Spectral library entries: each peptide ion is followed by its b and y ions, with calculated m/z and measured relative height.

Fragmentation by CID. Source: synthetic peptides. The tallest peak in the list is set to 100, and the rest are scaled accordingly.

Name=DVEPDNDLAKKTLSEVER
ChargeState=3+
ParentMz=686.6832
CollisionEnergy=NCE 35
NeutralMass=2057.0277
| mass/charge | Int. | ion |
| --- | --- | --- |
| 215.103 | 4.0 | b2 |
| 344.145 | 4.0 | b3 |
| 403.230 | 1.0 | y3 |
| 481.269 | 1.0 | y8²⁺ |
| 545.317 | 1.0 | y9²⁺ |
| 549.259 | 2.0 | b10²⁺ |
| 613.307 | 1.0 | b11²⁺ |
| 619.305 | 6.0 | y5 |
| 637.377 | 3.0 | y11²⁺ |
| 670.268 | 1.0 | b6 |
| 694.891 | 1.0 | y12²⁺ |
| 720.372 | 2.0 | b13²⁺ |
| 732.389 | 3.0 | y6 |
| 751.912 | 6.0 | y13²⁺ |
| 809.426 | 4.0 | y14²⁺ |
| 828.410 | 2.0 | b15²⁺ |
| 833.436 | 5.0 | y7 |
| 857.952 | 100.0 | y15²⁺ |
| 922.473 | 18.0 | y16²⁺ |
| 942.465 | 1.0 | b17²⁺ |
| 961.531 | 1.0 | y8 |

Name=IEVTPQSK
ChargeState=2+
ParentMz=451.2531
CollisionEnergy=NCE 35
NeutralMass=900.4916
| mass/charge | Int. | ion |
| --- | --- | --- |
| 243.134 | 55.7 | b2 |
| 330.190 | 2.9 | y6²⁺ |
| 342.202 | 10.0 | b3 |
| 362.203 | 2.9 | y3 |
| 394.711 | 1.4 | y7²⁺ |
| 443.250 | 37.1 | b4 |
| 459.256 | 11.4 | y4 |
| 560.304 | 24.3 | y5 |
| 659.372 | 100.0 | y6 |
| 668.361 | 2.9 | b6 |
| 788.415 | 5.7 | y7 |

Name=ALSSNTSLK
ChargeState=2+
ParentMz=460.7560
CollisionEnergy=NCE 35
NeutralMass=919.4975
| mass/charge | Int. | ion |
| --- | --- | --- |
| 147.113 | 2.0 | y1 |
| 185.128 | 26.0 | b2 |
| 272.160 | 5.0 | b3 |
| 347.229 | 2.0 | y3 |
| 359.193 | 4.0 | b4 |
| 368.695 | 5.0 | y7²⁺ |
| 425.237 | 4.0 | y8²⁺ |
| 448.277 | 3.0 | y4 |
| 562.320 | 3.0 | y5 |
| 649.352 | 7.0 | y6 |
| 736.384 | 100.0 | y7 |
| 774.399 | 2.0 | b8 |